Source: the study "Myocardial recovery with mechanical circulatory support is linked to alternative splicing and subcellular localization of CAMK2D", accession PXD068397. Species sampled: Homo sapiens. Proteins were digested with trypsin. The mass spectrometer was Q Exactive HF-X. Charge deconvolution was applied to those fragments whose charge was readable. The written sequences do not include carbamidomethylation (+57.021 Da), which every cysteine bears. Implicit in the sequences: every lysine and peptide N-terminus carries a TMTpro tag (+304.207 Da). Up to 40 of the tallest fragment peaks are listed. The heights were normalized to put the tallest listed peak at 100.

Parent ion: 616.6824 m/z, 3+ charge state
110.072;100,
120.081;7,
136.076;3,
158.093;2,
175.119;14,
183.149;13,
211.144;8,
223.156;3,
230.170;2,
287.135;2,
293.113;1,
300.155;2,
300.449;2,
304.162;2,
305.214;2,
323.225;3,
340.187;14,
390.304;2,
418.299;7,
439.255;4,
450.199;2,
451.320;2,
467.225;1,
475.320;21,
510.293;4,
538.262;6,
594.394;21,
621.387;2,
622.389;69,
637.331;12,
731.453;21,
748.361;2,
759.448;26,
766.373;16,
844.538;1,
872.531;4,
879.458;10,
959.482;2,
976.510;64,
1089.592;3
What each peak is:
175.119: y1
304.162: y2
467.225: y3
538.262: y4
637.331: y5
766.373: y6
879.458: y7
976.510: y8
1089.592: y9
418.299: b1
475.320: b2
622.389: b3
759.448: b4
872.531: b5
158.093: y1-17
287.135: y2-17
450.199: y3-17
748.361: y6-18
959.482: y8-17
390.304: a1
594.394: a3
731.453: a4
844.538: a5
183.149: int. LP-28
211.144: int. LP
293.113: int. YQ[Deamidated]
300.155: int. EVA
340.187: int. PLE
439.255: int. PLEV
510.293: int. PLEVA
110.072: immonium H
120.081: immonium F
136.076: immonium Y
305.214: cleaved tag
Peptide: LGFHLPLEVAYQ[Deamidated]R
Reliability: 99%
Also possible: none
PTMs: deamidation on Q12 | Formula: C81[13C]7H135N19[15N]2O22 | Monoisotopic mass: 1847.0266 Da | Observed mass: 1847.025 Da | Order taken from the database: none